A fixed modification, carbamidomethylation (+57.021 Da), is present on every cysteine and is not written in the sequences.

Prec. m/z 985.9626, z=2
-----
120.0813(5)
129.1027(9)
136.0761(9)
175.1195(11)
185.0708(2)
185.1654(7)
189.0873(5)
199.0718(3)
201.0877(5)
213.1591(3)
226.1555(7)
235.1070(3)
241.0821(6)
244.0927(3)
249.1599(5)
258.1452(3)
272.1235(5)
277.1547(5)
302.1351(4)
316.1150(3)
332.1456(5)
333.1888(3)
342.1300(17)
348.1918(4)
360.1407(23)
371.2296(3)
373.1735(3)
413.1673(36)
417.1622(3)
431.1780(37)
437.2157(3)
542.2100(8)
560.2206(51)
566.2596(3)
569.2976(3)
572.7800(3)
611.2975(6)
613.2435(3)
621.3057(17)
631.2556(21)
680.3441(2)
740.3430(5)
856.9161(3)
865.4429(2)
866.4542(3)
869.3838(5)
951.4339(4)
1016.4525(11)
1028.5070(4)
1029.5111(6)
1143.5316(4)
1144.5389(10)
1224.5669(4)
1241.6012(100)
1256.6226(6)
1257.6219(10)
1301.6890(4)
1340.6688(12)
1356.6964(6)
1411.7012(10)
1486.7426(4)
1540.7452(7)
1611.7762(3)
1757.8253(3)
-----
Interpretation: [+42.0106]-TDTAEAVPKFEEMFASR
Estimated confidence: 99%
Chemical formula: C86H131N21O30S
Monoisotopic mass: 1969.9091 Da
Mass error: +0.8 ppm
Share of listed intensity explained: 77%
From protein: RNA guanine-N7 methyltransferase activating subunit (RAMAC, Q9BTL3)
Organism: Homo sapiens
Neutral mass: 1969.911 Da
Fragment ions:
m/z 120.0813: imm F
m/z 175.1195: y1
m/z 201.0877: internal AE
m/z 226.1555: internal PK
m/z 241.0821: b2-H2O
m/z 272.1235: internal AEA
m/z 302.1351: internal TAE
m/z 332.1456: a3
m/z 333.1888: y3
m/z 342.1300: b3-H2O
m/z 360.1407: b3
m/z 373.1735: internal TAEA
m/z 413.1673: b4-H2O
m/z 417.1622: internal DTAE
m/z 431.1780: b4
m/z 542.2100: b5-H2O
m/z 560.2206: b5
m/z 572.7800: y9(2+)
m/z 611.2975: y5
m/z 613.2435: b6-H2O
m/z 621.3057: y10(2+)
m/z 631.2556: b6
m/z 740.3430: y6
m/z 856.9161: y15(2+)
m/z 869.3838: y7
m/z 1016.4525: y8
m/z 1144.5389: y9
m/z 1224.5669: y10-NH3
m/z 1241.6012: y10
m/z 1340.6688: y11
m/z 1411.7012: y12
m/z 1540.7452: y13
m/z 1611.7762: y14

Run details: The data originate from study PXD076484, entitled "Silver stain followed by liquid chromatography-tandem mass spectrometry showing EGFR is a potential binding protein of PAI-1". Sample source (organism): Homo sapiens. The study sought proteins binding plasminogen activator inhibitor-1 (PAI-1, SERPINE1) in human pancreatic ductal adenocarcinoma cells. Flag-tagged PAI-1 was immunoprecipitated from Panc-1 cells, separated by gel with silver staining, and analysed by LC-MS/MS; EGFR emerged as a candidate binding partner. Experimental condition: strain: Panc-1; material: pancreatic ductal adenocarcinoma cells; treatment: pull-down with bait Flag-PAI-1; extract: anti-Flag immunoprecipitate. Proteins were subjected to digestion with trypsin. Spectra were recorded on Q Exactive Plus using HCD fragmentation.